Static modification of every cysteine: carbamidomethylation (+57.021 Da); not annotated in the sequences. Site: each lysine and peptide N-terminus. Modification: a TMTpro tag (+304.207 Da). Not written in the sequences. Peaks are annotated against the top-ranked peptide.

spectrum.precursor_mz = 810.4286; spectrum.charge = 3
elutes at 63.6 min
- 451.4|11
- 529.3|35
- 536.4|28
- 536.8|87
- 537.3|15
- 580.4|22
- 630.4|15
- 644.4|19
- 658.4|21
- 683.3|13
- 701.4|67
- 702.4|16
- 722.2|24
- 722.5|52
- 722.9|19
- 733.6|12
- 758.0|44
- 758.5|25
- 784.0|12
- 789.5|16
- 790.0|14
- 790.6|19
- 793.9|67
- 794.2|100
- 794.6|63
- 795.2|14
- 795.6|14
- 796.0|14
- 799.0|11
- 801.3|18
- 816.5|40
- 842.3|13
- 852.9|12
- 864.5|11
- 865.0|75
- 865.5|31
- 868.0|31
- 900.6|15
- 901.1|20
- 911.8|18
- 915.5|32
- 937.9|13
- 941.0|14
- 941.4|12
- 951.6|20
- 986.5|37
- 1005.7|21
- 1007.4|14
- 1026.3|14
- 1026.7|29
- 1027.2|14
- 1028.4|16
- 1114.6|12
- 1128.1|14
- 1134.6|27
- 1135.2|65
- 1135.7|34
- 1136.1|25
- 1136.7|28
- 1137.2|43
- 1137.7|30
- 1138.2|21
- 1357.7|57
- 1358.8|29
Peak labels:
529.3 → y4
630.4 → y5 +T
701.4 → y6 +A
816.5 → y7 +D
915.5 → y8 +V
986.5 → y9 +A
1114.6 → y10 +Q
1357.7 → y12 +GW
794.6 → b2 +KG
536.8 → b4^2+ +YD
658.4 → b6^2+ +GW
722.5 → b7^2+ +Q
758.0 → b8^2+ +A
865.0 → b10^2+ +VD
900.6 → b11^2+ +A
1128.1 → b15^2+
702.4 → y6 iso1
1358.8 → y12 iso1
Call: KGYDGWQAVDATPQER (99%)
Mods: only the fixed ones; Formula: C95[13C]14H167N25[15N]4O33; Calculated mass: 2428.2632 Da; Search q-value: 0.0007; Termini: one end was not made by the enzyme

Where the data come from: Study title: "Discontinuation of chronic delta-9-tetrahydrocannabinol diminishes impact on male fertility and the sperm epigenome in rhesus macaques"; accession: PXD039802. This one is from Macaca mulatta. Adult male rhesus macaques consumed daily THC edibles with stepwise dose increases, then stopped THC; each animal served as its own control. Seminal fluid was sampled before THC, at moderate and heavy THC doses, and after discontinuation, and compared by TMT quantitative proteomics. The sample: run type: fraction series; material: seminal fluid; mixed conditions: pre-THC, moderate THC, heavy THC and post-discontinuation samples plus pooled reference. The proteins were cleaved with trypsin. The measurements were made on Orbitrap Fusion. Fragment m/z values are accurate only to about 0.5.